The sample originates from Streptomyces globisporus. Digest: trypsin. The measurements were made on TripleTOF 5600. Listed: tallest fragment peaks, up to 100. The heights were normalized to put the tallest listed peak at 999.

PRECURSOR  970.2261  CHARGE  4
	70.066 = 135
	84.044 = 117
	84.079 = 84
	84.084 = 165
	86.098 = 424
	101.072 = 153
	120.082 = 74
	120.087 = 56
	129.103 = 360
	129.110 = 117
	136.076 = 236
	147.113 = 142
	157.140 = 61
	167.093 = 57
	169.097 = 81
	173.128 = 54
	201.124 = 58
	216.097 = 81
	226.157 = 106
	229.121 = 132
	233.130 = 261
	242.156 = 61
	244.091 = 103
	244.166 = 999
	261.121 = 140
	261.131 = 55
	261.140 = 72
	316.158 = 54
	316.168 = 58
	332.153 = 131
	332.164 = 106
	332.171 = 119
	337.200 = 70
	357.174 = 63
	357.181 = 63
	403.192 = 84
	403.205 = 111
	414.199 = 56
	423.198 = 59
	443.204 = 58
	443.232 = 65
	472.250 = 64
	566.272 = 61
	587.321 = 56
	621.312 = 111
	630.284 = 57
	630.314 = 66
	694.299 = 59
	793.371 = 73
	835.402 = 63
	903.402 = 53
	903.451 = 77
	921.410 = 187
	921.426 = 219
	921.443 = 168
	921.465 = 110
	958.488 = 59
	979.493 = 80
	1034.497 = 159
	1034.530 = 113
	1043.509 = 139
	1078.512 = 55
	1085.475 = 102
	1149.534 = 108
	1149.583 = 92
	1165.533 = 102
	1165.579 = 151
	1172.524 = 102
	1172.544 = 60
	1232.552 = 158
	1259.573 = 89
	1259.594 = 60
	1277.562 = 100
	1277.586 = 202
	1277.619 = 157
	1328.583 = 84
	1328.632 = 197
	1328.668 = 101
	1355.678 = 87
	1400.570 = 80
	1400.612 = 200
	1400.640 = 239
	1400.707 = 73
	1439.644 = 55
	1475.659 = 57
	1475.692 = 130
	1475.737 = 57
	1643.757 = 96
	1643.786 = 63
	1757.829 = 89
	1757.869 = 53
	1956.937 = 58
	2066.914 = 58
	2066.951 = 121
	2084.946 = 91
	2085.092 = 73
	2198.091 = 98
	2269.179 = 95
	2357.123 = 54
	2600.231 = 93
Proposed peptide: YKTDLGDGAIDQPYAAIQSLNPAFYSDTFKDIDPK 0.90
Elemental formula: C176H261N41O58
Calculated mass: 3876.8734 Da
Error: +0.5 ppm
Backbone bonds with an ion: 16 of 34
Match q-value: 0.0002
Protein: ABC transporter, substrate-binding protein (Cluster 5, nickel/peptides/opines) (SGL43_06766, A0ABM9H7S0)
Species: Streptomyces globisporus
Precursor neutral mass: 3876.875 Da
Ion assignments: 70.066 P immonium | 84.044 Q-NH3 immonium | 84.079 K-NH3 immonium | 86.098 L/I immonium | 101.072 Q immonium | 120.082 F immonium | 129.103 y1-H2O | 136.076 Y immonium | 147.113 y1 | 244.091 internal DGA | 244.166 y2 | 357.174 internal IDQ | 566.272 b11-H2O²⁺ | 621.312 b5 | 793.371 b7 | 835.402 y22³⁺ | 921.426 b9 | 979.493 y17²⁺ | 1034.497 y18-H2O²⁺ | 1034.530 b10 | 1043.509 y18²⁺ | 1149.534 b11 | 1165.579 y10 | 1259.594 b12-H2O | 1277.586 b12 | 1328.632 y11 | 1475.692 y12 | 1643.786 y14 | 1757.829 y15